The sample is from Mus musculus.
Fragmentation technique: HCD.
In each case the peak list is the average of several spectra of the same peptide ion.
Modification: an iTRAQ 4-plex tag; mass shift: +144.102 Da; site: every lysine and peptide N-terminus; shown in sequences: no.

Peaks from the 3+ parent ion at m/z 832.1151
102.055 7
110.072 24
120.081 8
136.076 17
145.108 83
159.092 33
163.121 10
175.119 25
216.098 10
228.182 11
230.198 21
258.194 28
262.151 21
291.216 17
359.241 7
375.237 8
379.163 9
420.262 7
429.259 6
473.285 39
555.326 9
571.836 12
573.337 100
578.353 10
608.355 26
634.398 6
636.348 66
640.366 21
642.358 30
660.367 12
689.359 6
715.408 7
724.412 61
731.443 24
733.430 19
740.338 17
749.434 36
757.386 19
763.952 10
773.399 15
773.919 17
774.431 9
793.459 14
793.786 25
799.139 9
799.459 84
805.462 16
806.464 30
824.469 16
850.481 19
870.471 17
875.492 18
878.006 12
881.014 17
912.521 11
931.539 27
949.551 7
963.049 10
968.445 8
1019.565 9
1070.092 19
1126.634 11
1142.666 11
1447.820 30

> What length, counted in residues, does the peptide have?
Residue count: 19.

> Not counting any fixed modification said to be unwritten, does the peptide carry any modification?
Yes, it has phosphorylation on S14.

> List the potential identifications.
ITNYLTVPAHKLDS[Phospho]PTLSR 99%

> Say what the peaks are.
110.07,H immonium
136.08,Y immonium
145.11,intact tag
175.12,y1
216.10,internal-TN
230.20,a1
258.19,b1
262.15,y2
359.24,b2
375.24,y3
379.16,internal-TNY
473.29,b3
555.33,y5-H2O
571.84,y9-H3PO4++
573.34,y5
578.35,internal-PAHK
608.36,a4
636.35,b4
640.37,y10-H3PO4++
642.36,y6-H3PO4
689.36,y10++
724.41,y12-H3PO4++
740.34,y6
749.43,b5
757.39,y7-H3PO4
763.95,b11++
773.40,y12++
799.46,parent-H3PO4+++
806.46,internal-PAHKLD
824.47,y14-H3PO4++
850.48,b6
870.47,y8-H3PO4
878.01,b13++
881.01,y15-H3PO4++
912.52,b14-H3PO4++
931.54,b7-H2O
949.55,b7
968.45,y8
1019.57,y17-H3PO4++
1070.09,y18-H3PO4++
1142.67,y9-H3PO4
1447.82,y12-H3PO4

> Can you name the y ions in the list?
y1, y2, y3, y5, y6, y8, y10 and y12.